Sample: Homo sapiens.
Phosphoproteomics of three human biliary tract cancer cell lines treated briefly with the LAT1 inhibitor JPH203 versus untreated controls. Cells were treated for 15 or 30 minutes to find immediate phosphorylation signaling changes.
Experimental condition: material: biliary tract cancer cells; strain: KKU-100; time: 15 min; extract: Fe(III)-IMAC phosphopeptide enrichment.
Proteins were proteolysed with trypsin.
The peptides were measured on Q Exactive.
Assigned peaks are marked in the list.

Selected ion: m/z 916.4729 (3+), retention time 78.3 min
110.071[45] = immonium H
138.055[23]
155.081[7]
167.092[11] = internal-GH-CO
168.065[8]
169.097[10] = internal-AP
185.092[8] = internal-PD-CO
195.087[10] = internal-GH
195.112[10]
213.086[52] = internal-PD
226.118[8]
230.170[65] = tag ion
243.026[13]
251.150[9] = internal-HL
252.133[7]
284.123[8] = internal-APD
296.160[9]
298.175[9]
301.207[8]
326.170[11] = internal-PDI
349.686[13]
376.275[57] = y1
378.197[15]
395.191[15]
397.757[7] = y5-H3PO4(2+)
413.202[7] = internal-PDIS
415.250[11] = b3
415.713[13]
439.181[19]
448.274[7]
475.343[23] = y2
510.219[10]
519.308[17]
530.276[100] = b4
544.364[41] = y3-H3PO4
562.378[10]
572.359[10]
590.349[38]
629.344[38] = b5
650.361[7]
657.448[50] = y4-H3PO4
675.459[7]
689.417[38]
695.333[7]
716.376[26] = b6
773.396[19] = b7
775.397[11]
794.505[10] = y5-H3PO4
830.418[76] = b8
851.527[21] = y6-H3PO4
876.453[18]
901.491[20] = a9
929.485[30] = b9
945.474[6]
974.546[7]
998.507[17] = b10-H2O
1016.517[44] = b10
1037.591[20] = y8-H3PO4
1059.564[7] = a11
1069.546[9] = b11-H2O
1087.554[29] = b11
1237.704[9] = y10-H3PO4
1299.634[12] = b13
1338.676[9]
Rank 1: (tmt)-GGADVSGGVSAPDISLGEGHLS(ph)VK(tmt) - 0.99
PTMs: a TMT 6/10/11-plex tag on the N-terminus, phosphorylation on S22 and a TMT 6/10/11-plex tag on K24 | Elemental formula: C109[13C]8H194N29[15N]2O42P | Monoisotopic mass: 2746.3944 Da | Error: +0.9 ppm | Source protein: Neuroblast differentiation-associated protein AHNAK (AHNAK, Q09666) | Location: 5568-5591 | Protein's organism: Homo sapiens | Neutral mass: 2746.397 Da | Order taken from the database: G1-A3, P12-D13, I14-S22